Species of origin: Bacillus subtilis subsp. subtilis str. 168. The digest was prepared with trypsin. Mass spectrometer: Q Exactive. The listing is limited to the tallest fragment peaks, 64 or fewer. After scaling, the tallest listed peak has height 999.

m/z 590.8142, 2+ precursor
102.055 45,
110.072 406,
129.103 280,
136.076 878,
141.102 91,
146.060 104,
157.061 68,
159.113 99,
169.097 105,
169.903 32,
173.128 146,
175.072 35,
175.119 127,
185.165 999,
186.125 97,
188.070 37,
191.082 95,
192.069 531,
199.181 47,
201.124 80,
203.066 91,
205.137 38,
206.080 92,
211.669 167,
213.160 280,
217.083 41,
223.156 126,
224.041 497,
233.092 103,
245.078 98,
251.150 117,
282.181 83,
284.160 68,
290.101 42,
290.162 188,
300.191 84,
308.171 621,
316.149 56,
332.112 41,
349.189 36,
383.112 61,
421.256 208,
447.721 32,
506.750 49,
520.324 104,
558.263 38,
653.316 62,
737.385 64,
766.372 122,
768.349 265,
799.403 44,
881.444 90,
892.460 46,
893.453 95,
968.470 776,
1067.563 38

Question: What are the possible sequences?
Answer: LVSLDEYVSR
Confidence: almost certain

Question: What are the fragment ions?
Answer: 175.119 -> y1, 653.316 -> y5, 768.349 -> y6, 881.444 -> y7, 968.470 -> y8, 213.160 -> b2, 300.191 -> b3, 282.181 -> b3-H2O, 185.165 -> a2, 316.149 -> internal SLD, 102.055 -> immonium E, 136.076 -> immonium Y

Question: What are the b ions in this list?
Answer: b2 and b3.

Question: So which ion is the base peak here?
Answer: The peak at m/z 185.165 is assigned to a2, which represents the first 2 residues (LV), charge 1+, minus CO.

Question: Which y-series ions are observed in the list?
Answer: y1, y5, y6, y7 and y8.